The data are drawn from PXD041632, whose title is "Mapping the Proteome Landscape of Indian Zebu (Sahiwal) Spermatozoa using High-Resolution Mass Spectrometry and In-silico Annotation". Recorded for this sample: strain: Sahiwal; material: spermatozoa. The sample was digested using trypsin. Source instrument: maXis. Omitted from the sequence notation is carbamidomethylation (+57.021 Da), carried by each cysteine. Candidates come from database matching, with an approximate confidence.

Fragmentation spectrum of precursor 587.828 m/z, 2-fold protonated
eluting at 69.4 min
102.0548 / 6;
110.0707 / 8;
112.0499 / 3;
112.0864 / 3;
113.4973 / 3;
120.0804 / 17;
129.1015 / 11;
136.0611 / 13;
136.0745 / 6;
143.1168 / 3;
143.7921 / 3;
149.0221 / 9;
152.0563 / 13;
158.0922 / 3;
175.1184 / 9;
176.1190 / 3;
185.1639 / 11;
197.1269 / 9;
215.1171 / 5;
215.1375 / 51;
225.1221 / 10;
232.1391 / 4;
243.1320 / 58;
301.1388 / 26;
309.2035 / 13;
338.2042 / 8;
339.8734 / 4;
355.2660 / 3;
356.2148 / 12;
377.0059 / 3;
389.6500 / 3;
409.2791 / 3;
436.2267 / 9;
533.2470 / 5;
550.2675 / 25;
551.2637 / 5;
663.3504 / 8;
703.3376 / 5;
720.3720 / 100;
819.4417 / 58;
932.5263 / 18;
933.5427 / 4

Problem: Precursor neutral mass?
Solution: 1173.641 Da, where the mass equals 2 times (m/z − 1.00728).

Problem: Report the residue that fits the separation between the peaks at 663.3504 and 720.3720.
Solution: That is a gap of 57.0216, so it matches glycine (G) (residue mass 57.0215).

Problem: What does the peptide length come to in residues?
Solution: The peptide has 11 residues.

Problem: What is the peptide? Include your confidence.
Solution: ELIVGINGFGR
Match confidence: near certain, 99%
Competing matches: none

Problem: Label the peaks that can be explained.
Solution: {"720.3720": "y7+", "819.4417": "y8+", "243.1320": "b2+", "215.1375": "a2+", "550.2675": "y5+", "932.5263": "y9+", "120.0804": "Imm-F", "356.2148": "b3+", "225.1221": "b2-H2O+", "436.2267": "y4+", "175.1184": "y1+", "663.3504": "y6+", "338.2042": "b3-H2O+", "102.0548": "a1+", "533.2470": "y5-NH3+", "232.1391": "y2+", "112.0864": "Imm-R-NH3", "158.0922": "y1-NH3+"}